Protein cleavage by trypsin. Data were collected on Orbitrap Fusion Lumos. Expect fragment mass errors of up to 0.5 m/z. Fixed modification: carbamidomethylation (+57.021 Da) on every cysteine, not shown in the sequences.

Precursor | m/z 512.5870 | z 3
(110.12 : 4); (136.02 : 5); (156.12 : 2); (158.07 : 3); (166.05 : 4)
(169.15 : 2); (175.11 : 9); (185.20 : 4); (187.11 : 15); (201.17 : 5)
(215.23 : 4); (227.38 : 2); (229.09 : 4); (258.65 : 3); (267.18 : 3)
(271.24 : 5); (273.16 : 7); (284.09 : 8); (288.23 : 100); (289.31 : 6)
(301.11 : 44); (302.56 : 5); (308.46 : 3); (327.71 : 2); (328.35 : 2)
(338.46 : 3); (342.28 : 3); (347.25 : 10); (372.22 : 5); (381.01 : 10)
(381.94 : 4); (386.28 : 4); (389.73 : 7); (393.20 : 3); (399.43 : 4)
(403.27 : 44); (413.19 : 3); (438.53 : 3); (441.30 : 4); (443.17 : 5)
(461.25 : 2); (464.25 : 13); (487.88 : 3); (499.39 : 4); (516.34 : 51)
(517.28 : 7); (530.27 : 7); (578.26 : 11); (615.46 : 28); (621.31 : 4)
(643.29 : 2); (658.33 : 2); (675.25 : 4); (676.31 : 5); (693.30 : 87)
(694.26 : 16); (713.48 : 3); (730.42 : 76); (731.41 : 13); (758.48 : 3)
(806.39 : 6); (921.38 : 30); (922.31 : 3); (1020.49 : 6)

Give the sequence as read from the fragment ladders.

Precursor m/z 512.5870, charge 3+, neutral mass 1534.739 Da.

Beginning at water plus a proton (19.018), read the y ions from the C-terminus:
y1 175.11: +156.09 = R
y2 288.23: +113.12 = L/I
y3 403.27: +115.04 = D
y4 516.34: +113.07 = L/I
y5 615.46: +99.12 = V
y6 730.42: +114.96 = D
Taking the last y ion from MH+ leaves 805.33 = unidentified residues

In the b series, reading runs from the N-terminus and begins at a proton (1.007):
b2 301.11: +300.10 = a gap that may be H + Y, or N + W (this step gives no order)
b3 464.25: +163.14 = Y
b4 578.26: +114.01 = N
b5 693.30: +115.04 = D
b6 806.39: +113.09 = L/I
b7 921.38: +114.99 = D
b8 1020.49: +99.11 = V

Reading, N- to C-terminus: <gap 300.10>YNDLDVLDLR (unresolved stretches are given as masses). L = Leu or Ile.

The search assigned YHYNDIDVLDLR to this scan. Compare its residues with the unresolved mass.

YH accounts for the 300.10 gap (calc. 300.122).
Calculated mass 1534.742 Da; observed 1534.739 Da.

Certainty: 0.99
Annotation: 175.11 (y1); 288.23 (y2); 403.27 (y3); 516.34 (y4); 258.65 (y4++); 615.46 (y5); 730.42 (y6); 301.11 (b2); 464.25 (b3); 578.26 (b4); 693.30 (b5); 347.25 (b5++); 806.39 (b6); 921.38 (b7); 461.25 (b7++); 1020.49 (b8); 271.24 (y2-NH3); 284.09 (b2-NH3); 675.25 (b5-H2O); 676.31 (b5-NH3); 273.16 (a2); 110.12 (H immonium); 517.28 (y4 iso1); 694.26 (b5 iso1); 731.41 (y6 iso1); 922.31 (b7 iso1)